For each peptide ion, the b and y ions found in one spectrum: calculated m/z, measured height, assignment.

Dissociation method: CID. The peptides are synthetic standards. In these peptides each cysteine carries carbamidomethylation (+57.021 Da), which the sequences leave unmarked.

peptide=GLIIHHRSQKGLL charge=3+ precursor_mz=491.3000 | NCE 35
> (171.11 80) = b_2
> (284.20 186) = b_3
> (336.20 13) = b_6^2
> (397.28 226) = b_4
> (401.25 120) = y_7^2
> (414.25 93) = b_7^2
> (430.30 53) = y_4
> (457.77 40) = b_8^2
> (469.78 586) = y_8^2
> (521.80 40) = b_9^2
> (534.34 160) = b_5
> (538.31 786) = y_9^2
> (558.36 27) = y_5
> (585.85 506) = b_10^2
> (594.85 999) = y_10^2
> (614.36 120) = b_11^2
> (645.39 80) = y_6
> (651.39 986) = y_11^2
> (670.90 266) = b_12^2
> (671.40 333) = b_6
> (707.94 13) = y_12^2
> (801.49 27) = y_7
> (827.50 53) = b_7
> (938.55 53) = y_8

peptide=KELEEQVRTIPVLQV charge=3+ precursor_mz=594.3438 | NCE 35
> (246.14 50) = y_2
> (359.23 40) = y_3
> (463.30 50) = y_8^2
> (506.77 20) = b_8^2
> (512.83 859) = y_9^2
> (555.35 460) = y_5
> (557.30 20) = b_9^2
> (576.86 150) = y_10^2
> (613.84 190) = b_10^2
> (662.37 20) = b_11^2
> (711.90 999) = b_12^2
> (768.44 549) = b_13^2
> (769.48 569) = y_7
> (832.47 949) = b_14^2

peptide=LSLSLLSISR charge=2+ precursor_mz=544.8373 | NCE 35
> (175.12 30) = y_1
> (201.12 90) = b_2
> (262.15 170) = y_2
> (288.18 20) = y_5^2
> (314.21 30) = b_3
> (375.24 250) = y_3
> (388.24 10) = y_7^2
> (401.24 100) = b_4
> (444.78 190) = y_8^2
> (462.27 819) = y_4
> (488.30 70) = y_9^2
> (514.32 330) = b_5
> (575.35 999) = y_5
> (627.41 230) = b_6
> (688.44 280) = y_6
> (714.44 70) = b_7
> (775.47 460) = y_7
> (827.52 40) = b_8
> (888.55 310) = y_8
> (914.56 30) = b_9
> (975.58 70) = y_9

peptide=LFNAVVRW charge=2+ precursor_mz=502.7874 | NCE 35
> (205.10 200) = y_1
> (261.16 320) = b_2
> (361.20 330) = y_2
> (372.71 50) = y_6^2
> (375.20 150) = b_3
> (400.74 110) = b_7^2
> (446.24 290) = b_4
> (460.27 569) = y_3
> (545.31 240) = b_5
> (559.34 480) = y_4
> (630.37 260) = y_5
> (644.38 110) = b_6
> (744.42 999) = y_6
> (800.48 440) = b_7
> (891.48 40) = y_7

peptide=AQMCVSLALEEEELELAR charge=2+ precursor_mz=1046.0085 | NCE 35
> (331.14 10) = b_3
> (359.24 110) = y_3
> (488.28 220) = y_4
> (491.17 30) = b_4
> (559.27 20) = y_9^2
> (590.24 110) = b_5
> (601.37 170) = y_5
> (677.27 40) = b_6
> (730.41 200) = y_6
> (790.36 140) = b_7
> (800.93 20) = y_14^2
> (859.45 240) = y_7
> (861.40 210) = b_8
> (880.94 30) = y_15^2
> (946.46 110) = y_16^2
> (974.48 250) = b_9
> (988.49 480) = y_8
> (1010.49 50) = y_17^2
> (1103.52 150) = b_10
> (1117.54 819) = y_9
> (1230.62 939) = y_10
> (1232.56 100) = b_11
> (1301.66 999) = y_11
> (1361.61 90) = b_12
> (1414.74 230) = y_12
> (1490.65 70) = b_13
> (1501.77 659) = y_13
> (1600.84 110) = y_14
> (1603.73 110) = b_14
> (1732.78 110) = b_15
> (1760.87 90) = y_15
> (1845.86 90) = b_16
> (1891.91 20) = y_16
> (1916.90 70) = b_17

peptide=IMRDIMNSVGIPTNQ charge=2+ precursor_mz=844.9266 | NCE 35
> (261.12 30) = y_2
> (459.22 699) = y_4
> (572.30 20) = y_5
> (629.33 70) = y_6
> (714.87 20) = b_13^2
> (728.39 20) = y_7
> (760.38 30) = b_6
> (771.89 40) = b_14^2
> (788.38 10) = y_14^2
> (815.43 30) = y_8
> (874.43 30) = b_7
> (929.47 20) = y_9
> (961.46 20) = b_8
> (1060.51 170) = y_10
> (1117.55 20) = b_10
> (1173.59 20) = y_11
> (1230.63 999) = b_11
> (1428.73 10) = b_13